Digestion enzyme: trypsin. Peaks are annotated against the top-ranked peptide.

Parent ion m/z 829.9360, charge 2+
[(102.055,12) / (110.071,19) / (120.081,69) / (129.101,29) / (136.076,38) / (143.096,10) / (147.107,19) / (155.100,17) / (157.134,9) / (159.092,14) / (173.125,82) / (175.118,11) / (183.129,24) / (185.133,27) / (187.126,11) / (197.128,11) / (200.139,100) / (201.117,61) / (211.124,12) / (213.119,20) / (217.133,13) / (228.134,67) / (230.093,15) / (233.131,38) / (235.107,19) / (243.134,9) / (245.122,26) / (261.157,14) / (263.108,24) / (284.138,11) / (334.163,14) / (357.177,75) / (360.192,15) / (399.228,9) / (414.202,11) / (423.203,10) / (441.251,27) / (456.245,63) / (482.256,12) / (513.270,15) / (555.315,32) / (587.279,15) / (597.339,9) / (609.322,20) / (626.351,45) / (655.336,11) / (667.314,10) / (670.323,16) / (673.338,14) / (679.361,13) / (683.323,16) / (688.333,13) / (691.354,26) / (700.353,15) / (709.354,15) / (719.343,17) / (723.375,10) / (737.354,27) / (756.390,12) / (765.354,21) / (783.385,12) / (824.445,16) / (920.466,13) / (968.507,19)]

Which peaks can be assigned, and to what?
ion	m/z
y3	334.163
b2	228.134
b3	357.177
b4	456.245
b5	555.315
b6	626.351
b9	968.507
b6-NH3	609.322
a2	200.139
internal AIND	414.202
imm. E	102.055
imm. F	120.081

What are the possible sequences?
NIEVVAINDPFITVD, probability 99%

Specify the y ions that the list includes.
y3.

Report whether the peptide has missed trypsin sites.
Count: 0.

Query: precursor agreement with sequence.
Computed m/z 829.9354, giving +0.7 ppm error.

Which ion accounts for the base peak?
The ion at m/z 200.139 is a2, corresponding to the first 2 residues (NI), charge 1+, minus CO.